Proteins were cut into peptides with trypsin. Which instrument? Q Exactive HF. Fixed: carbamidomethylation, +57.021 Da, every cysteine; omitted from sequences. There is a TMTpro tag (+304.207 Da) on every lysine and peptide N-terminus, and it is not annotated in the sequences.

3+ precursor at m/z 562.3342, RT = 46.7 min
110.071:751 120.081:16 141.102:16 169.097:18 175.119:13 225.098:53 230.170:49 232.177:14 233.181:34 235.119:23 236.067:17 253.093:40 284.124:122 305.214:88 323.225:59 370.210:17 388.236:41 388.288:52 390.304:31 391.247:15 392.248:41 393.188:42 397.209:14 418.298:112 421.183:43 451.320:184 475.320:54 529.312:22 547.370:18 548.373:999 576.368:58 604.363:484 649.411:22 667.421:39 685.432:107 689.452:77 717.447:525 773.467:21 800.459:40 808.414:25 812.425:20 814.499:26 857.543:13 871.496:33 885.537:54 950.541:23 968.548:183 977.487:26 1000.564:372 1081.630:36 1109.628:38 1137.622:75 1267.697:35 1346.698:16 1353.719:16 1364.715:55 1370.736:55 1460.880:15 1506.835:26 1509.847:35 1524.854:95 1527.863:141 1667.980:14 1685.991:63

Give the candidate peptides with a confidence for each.
LGELPADHPK
Estimated confidence: 0.99
Runners-up: -

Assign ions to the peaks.
imm. H	110.071
internal PA-CO	141.102
internal PA	169.097
internal DH-CO	225.098
internal HP	235.119
internal DH	253.093
internal PAD	284.124
intact tag	305.214
a1	390.304
internal GELP	397.209
b1	418.298
internal PADH	421.183
y1	451.320
b2	475.320
y2	548.373
a3	576.368
b3	604.363
y3-H2O	667.421
y3	685.432
a4	689.452
b4	717.447
y4	800.459
b5	814.499
a6	857.543
y5	871.496
b6	885.537
y6-H2O	950.541
y6	968.548
b7	1000.564
y7	1081.630
a8	1109.628
b8	1137.622
y9	1267.697

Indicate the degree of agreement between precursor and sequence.
Compared with the calculated m/z (562.3341), the error amounts to +0.2 ppm.

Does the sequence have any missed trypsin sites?
There are none.